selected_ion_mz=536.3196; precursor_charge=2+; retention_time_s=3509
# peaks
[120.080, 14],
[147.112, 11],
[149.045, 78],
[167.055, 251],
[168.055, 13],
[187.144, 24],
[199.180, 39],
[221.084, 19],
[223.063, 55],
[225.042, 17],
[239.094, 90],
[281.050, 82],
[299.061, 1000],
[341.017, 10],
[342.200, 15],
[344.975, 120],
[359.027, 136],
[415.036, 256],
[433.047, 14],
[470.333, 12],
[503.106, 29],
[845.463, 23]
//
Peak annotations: 147.112: y1+; 199.180: a2+; 342.200: b3+; 845.463: y7+
Best candidate: LLDLLDLEK, 65%

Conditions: Enzymatic digestion was performed using trypsin. Tandem mass spectra were obtained on Q Exactive by means of HCD fragmentation.